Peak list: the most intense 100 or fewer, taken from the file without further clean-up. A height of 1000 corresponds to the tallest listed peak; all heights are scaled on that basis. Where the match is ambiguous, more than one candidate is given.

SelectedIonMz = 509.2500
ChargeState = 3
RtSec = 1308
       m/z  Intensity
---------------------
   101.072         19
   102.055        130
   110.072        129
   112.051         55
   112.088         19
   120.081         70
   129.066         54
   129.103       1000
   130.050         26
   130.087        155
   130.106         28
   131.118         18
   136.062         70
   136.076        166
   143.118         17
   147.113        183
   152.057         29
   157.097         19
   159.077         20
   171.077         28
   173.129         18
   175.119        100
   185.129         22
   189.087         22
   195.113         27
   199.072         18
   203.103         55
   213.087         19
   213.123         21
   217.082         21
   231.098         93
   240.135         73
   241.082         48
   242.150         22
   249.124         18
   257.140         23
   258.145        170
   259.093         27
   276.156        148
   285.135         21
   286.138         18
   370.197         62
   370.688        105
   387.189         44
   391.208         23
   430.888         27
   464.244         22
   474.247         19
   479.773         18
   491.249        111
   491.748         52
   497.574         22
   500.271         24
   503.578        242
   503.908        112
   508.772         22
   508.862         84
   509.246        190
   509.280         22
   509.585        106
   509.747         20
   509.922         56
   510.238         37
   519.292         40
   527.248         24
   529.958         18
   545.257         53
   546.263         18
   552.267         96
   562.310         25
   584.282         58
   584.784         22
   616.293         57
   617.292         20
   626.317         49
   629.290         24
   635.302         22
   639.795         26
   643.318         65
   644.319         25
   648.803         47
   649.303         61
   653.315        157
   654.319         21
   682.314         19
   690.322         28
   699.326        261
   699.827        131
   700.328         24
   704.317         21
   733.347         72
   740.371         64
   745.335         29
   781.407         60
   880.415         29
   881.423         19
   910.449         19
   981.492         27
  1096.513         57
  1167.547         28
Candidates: {"KTEADAEKTFEEK": "near certain"}
Elemental formula: C65H104N16O26
Mass error: -1.7 ppm
From protein: Nucleolin (NCL, P19338)
Residues: 437-449
Order taken from the database: none
Peak assignments: 102.055: immonium E; 120.081: immonium F; 129.103: y1-H2O; 130.087: y1-NH3; 130.106: y1-H2O 13C; 147.113: y1; 203.103: y3++; 213.087: int TE-H2O; 213.123: b2-NH3; 231.098: int TE; 241.082: int EE-H2O; 249.124: int TF; 258.145: y2-H2O; 259.093: int EE; 276.156: y2; 387.189: y3-H2O; 391.208: y6++; 491.249: y8++; 491.748: y8++ 13C; 503.578: p-NH3+++; 503.908: p-NH3+++ 13C; 527.248: b5-H2O; 545.257: b5; 546.263: b5 13C; 552.267: y4; 584.282: y10++; 584.784: y10++ 13C; 616.293: b6; 617.292: b6 13C; 635.302: y5-H2O; 639.795: y11-H2O++; 648.803: y11++; 649.303: y11++ 13C; 653.315: y5; 654.319: y5 13C; 690.322: b12++; 699.326: y12++; 699.827: y12++ 13C; 700.328: y12++ 13C2; 745.335: b7; 781.407: y6; 910.449: y7; 981.492: y8; 1096.513: y9; 1167.547: y10

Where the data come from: This one is from Homo sapiens. The fragmentation method was HCD.